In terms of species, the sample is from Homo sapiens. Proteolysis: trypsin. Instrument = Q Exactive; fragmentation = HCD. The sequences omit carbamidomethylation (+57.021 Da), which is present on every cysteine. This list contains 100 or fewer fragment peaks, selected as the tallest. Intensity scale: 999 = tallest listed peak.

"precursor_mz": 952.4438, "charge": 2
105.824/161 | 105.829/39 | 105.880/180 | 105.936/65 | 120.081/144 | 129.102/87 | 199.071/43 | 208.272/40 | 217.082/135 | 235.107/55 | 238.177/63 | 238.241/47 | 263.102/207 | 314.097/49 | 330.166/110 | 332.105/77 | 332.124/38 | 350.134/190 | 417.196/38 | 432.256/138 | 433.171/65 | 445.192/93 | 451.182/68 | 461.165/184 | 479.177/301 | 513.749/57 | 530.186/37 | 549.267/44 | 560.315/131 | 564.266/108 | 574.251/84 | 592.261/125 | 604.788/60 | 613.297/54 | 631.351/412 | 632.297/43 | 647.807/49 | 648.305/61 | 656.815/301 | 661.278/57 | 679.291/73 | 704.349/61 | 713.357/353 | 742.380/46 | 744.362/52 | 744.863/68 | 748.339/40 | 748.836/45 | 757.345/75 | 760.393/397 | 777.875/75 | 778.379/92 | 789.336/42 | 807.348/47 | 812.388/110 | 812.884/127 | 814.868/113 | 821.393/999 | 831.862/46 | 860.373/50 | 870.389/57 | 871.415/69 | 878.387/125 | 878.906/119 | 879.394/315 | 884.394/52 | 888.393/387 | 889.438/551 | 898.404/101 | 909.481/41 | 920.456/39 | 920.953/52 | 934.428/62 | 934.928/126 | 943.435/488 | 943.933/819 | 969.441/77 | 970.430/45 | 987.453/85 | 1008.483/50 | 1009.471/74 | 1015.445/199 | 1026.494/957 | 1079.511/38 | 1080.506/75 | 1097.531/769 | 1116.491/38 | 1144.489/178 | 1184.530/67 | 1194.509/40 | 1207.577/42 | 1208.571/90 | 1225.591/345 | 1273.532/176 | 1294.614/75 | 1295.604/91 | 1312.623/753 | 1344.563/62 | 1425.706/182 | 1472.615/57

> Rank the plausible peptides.
FDSELSQAHEEAQREK, almost certain, 99%

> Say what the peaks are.
432.256 [y3], 560.315 [y4], 631.351 [y5], 760.393 [y6], 889.438 [y7], 1026.494 [y8], 513.749 [y8++], 1097.531 [y9], 549.267 [y9++], 1225.591 [y10], 613.297 [y10++], 1312.623 [y11], 656.815 [y11++], 1425.706 [y12], 713.357 [y12++], 777.875 [y13++], 821.393 [y14++], 878.906 [y15++], 263.102 [b2], 350.134 [b3], 479.177 [b4], 592.261 [b5], 679.291 [b6], 807.348 [b7], 878.387 [b8], 1015.445 [b9], 1144.489 [b10], 1273.532 [b11], 1344.563 [b12], 1472.615 [b13], 814.868 [b14++], 879.394 [b15++], 129.102 [y1-H2O], 742.380 [y6-H2O], 1008.483 [y8-H2O], 1009.471 [y8-NH3], 1079.511 [y9-H2O], 1080.506 [y9-NH3], 1207.577 [y10-H2O], 1208.571 [y10-NH3], 604.788 [y10-NH3++], 1294.614 [y11-H2O], 1295.604 [y11-NH3], 647.807 [y11-H2O++], 648.305 [y11-NH3++], 704.349 [y12-H2O++], 812.388 [y14-H2O++], 812.884 [y14-NH3++], 332.124 [b3-H2O], 461.165 [b4-H2O], 574.251 [b5-H2O], 661.278 [b6-H2O], 789.336 [b7-H2O], 860.373 [b8-H2O], 870.389 [b15-H2O++], 235.107 [a2], 451.182 [a4], 564.266 [a5], 987.453 [a9], 1116.491 [a10], 943.435 [precursor-H2O++], 943.933 [precursor-NH3++], 199.071 [int SE-H2O], 217.082 [int SE], 314.097 [int DSE-H2O], 330.166 [int SEL], 332.105 [int DSE], 417.196 [int SELS], 445.192 [int DSEL], 120.081 [imm. F], 778.379 [y13++ isotope]

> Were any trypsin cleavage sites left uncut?
The enzyme failed to cut after R14, giving a count of 1.

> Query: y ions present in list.
y3, y4, y5, y6, y7, y8, y9, y10, y11, y12, y13, y14 and y15.